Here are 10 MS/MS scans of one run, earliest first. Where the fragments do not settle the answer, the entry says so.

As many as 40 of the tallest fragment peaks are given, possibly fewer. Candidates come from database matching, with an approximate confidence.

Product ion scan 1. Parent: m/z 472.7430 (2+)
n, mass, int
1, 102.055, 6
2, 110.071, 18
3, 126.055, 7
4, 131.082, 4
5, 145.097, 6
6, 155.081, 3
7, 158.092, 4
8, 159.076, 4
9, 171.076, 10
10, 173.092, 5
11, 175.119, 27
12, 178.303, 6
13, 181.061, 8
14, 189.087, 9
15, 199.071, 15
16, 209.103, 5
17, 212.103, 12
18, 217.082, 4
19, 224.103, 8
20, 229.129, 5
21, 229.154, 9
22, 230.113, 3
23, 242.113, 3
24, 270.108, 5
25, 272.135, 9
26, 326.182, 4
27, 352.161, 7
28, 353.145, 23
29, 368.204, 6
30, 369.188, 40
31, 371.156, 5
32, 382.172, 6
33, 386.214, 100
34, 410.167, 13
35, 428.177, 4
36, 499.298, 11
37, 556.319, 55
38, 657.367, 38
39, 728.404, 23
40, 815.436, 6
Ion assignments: {"y1 +R": 175.119, "y3 +PN": 386.214, "y4 +I": 499.298, "y5 +G": 556.319, "y6 +T": 657.367, "y7 +A": 728.404, "y8 +S": 815.436, "b2 +ES": 217.082, "y1-NH3": 158.092, "y2-NH3": 272.135, "y3-H2O": 368.204, "y3-NH3": 369.188, "b2-H2O": 199.071, "b3-H2O": 270.108, "b4-H2O": 371.156, "b5-H2O": 428.177, "a1": 102.055, "a2": 189.087, "int SA-CO": 131.082, "int AT-CO": 145.097, "int AT-H2O": 155.081, "int SA": 159.076, "int AT": 173.092, "int PN": 212.103, "int ATG": 230.113}
Rank 1: ESATGIPNR (confident)
Matched intensity: 75%
Residues the ladder does not order: P7-N8

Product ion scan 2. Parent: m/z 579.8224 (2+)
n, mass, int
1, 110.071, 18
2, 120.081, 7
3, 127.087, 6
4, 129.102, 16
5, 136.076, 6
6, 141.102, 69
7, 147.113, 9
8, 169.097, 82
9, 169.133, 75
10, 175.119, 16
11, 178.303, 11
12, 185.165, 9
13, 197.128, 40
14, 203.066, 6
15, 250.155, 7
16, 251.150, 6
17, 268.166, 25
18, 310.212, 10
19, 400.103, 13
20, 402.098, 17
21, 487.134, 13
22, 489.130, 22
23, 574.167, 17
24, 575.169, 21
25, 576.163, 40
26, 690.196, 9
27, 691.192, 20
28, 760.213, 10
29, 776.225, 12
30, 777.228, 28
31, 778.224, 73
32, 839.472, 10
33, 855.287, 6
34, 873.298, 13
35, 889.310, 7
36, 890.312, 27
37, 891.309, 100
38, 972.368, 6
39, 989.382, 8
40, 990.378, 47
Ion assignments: {"y1 +R": 175.119, "y8": 839.472, "Y immonium": 136.076}
Rank 1: RYPSPVGINR (possible)

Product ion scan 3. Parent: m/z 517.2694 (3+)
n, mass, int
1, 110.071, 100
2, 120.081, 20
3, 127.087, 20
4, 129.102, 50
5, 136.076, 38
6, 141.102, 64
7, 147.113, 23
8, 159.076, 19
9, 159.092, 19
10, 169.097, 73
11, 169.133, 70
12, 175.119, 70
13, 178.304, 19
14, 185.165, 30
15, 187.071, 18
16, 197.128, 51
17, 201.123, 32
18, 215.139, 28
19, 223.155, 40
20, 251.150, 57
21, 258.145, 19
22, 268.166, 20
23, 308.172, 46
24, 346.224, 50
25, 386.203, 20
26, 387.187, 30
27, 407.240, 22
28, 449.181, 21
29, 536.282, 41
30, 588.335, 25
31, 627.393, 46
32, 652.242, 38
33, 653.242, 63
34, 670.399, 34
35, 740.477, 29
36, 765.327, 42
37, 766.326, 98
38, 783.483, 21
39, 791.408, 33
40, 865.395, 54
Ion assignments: {"y1 +K": 147.113, "y5": 588.335, "b3 +GLH": 308.172, "b4 +V": 407.240, "b5 +E": 536.282, "y1-H2O": 129.102, "y2-H2O": 258.145, "y3-H2O": 386.203, "y3-NH3": 387.187, "H immonium": 110.071}
Rank 1: GLHVEPNNTAIQEK (probable)
Matched intensity: 24%
Residues the ladder does not order: G1-H3, P6-T9, A10-E13

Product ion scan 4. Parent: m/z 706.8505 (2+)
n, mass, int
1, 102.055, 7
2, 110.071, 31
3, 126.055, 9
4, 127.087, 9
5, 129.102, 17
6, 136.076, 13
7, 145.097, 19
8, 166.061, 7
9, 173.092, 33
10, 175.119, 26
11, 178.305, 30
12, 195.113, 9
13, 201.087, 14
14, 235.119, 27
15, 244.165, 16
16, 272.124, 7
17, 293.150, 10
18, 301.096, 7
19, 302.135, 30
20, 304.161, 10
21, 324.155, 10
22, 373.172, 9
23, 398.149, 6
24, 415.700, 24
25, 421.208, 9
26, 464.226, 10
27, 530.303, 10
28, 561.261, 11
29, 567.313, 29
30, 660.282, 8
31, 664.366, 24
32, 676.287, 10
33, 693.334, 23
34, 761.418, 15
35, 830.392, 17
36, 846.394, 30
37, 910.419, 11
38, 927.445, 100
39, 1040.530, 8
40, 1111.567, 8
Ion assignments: {"b4": 373.172, "b7 +AMT": 676.287, "b9 +GI": 846.394, "y1-H2O": 129.102, "Y immonium": 136.076}
Rank 1: SLGDAMTGIANYAK as its M+1 isotope (unlikely)

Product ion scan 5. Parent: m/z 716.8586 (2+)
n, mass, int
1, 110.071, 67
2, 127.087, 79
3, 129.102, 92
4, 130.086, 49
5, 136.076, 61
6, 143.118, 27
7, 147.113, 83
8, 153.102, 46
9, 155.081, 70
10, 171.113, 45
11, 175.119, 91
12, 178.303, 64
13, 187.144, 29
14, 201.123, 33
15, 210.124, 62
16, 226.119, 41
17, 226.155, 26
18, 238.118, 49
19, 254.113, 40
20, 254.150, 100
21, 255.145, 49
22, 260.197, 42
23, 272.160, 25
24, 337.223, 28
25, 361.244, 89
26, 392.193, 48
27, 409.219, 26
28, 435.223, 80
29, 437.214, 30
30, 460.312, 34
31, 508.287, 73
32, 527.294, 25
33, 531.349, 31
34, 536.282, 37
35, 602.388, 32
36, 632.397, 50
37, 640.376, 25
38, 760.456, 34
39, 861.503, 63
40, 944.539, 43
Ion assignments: none made
Rank 1: unassigned

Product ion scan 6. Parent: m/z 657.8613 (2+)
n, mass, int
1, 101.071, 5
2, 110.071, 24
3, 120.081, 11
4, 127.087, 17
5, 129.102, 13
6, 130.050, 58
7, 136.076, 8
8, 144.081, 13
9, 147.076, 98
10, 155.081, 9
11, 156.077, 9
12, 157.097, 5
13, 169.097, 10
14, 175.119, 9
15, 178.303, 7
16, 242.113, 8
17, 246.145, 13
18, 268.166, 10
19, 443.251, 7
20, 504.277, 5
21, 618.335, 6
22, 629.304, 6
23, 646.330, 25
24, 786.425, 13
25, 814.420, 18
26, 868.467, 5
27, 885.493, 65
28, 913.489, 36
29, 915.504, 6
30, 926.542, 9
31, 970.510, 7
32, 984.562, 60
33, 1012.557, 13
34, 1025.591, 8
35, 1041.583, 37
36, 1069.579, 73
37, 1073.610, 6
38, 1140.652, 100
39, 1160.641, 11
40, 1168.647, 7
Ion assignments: {"y1 +Q": 147.076, "y2 +V": 246.145, "y9": 926.542, "y10 +F": 1073.610, "y11 +S": 1160.641, "b2 +GP": 155.081, "b3 +S": 242.113, "b6 +FTR": 646.330, "b8 +PA": 814.420, "b9 +V": 913.489, "b10 +V": 1012.557, "b11 +G": 1069.579, "b12 +V": 1168.647, "y1-NH3": 130.050, "b6-NH3": 629.304, "a2": 127.087, "a6": 618.335, "a8": 786.425, "a9": 885.493, "a10": 984.562, "a11": 1041.583, "a12": 1140.652, "int VG-CO": 129.102, "int VG": 157.097, "int PA": 169.097, "int PAV": 268.166, "Q immonium": 101.071, "F immonium": 120.081}
Rank 1: GPSFTRPAVVGVQ (confident)
Matched intensity: 87%
Residues the ladder does not order: G1-P2, T5-R6, P7-A8

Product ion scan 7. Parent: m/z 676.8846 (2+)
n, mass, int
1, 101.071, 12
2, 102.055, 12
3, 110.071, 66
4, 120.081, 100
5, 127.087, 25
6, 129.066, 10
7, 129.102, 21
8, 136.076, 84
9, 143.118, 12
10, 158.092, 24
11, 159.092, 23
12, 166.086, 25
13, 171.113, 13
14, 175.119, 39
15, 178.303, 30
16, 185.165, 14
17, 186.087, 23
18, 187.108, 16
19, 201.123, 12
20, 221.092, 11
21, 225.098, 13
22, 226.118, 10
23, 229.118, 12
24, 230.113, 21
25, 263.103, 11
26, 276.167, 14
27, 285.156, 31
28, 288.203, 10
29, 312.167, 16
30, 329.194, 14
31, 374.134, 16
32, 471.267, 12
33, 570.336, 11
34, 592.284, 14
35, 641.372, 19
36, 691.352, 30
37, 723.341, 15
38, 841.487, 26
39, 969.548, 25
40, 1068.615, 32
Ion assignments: {"y1 +R": 175.119, "y3 +PG": 329.194, "y5 +AA": 471.267, "y6 +V": 570.336, "y7 +A": 641.372, "y9 +SL": 841.487, "y10 +Q": 969.548, "y11 +V": 1068.615, "b2 +NA": 186.087, "b3 +V": 285.156, "y3-NH3": 312.167, "a2": 158.092, "int APG": 226.118, "Q immonium": 101.071}
Rank 1: NAVVQSLAVAAPGR (confident)
Matched intensity: 32%
Residues the ladder does not order: N1-A2, S6-L7, P12-G13

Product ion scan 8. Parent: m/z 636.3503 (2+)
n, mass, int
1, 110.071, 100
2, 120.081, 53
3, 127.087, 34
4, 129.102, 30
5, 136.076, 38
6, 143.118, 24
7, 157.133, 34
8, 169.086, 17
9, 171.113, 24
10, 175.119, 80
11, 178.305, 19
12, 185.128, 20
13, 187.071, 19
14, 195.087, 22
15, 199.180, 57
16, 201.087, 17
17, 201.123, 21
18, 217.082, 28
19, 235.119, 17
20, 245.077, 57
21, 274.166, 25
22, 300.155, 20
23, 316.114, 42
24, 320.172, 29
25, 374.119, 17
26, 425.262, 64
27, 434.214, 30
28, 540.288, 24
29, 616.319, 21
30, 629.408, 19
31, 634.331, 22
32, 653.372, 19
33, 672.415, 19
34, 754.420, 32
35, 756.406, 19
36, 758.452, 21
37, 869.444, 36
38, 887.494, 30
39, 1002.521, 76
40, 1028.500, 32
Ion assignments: none made
Rank 1: no peptide assigned

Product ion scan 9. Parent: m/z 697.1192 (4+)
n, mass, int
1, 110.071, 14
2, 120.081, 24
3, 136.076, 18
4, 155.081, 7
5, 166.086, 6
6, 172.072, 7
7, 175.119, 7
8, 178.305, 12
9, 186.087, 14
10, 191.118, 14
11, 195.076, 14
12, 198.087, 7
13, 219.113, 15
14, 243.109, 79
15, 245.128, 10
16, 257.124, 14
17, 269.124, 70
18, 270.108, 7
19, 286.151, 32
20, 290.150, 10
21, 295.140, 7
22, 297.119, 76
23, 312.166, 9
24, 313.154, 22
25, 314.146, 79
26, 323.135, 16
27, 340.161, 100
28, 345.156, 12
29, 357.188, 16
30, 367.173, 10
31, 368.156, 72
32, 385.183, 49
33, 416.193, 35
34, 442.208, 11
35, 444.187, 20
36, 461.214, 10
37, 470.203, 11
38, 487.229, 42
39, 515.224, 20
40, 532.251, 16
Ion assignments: none made
Rank 1: not identified

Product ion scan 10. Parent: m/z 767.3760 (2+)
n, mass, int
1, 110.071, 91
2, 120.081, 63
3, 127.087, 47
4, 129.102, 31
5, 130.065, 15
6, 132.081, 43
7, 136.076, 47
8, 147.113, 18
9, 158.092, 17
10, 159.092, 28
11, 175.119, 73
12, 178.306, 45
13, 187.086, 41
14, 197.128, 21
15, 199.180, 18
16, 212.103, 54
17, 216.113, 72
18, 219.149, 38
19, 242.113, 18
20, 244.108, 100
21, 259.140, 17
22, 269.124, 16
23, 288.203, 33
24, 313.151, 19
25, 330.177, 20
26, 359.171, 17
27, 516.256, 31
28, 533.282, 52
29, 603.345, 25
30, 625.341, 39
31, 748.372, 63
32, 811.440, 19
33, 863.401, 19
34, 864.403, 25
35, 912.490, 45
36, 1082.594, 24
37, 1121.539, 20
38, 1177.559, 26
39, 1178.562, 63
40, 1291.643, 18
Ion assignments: {"y1 +R": 175.119, "y4 +PNF": 533.282, "y6 +SQ": 748.372, "y7 +D": 863.401, "y11": 1177.559, "b2 +GW": 244.108, "y1-NH3": 158.092, "y4-NH3": 516.256, "a2": 216.113, "int SQP": 313.151, "int PNF": 359.171, "F immonium": 120.081, "W immonium": 159.092}
Rank 1: GWLGGSLDSQPNFR (probable)
Matched intensity: 39%
Residues the ladder does not order: G1-W2, G4-L7, S9-Q10, P11-F13

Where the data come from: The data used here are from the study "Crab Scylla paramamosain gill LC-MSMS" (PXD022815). The sample analysed here came from Scylla paramamosain. Proteins were proteolysed with trypsin. Fragment spectra were generated by HCD and measured on Orbitrap Fusion Lumos.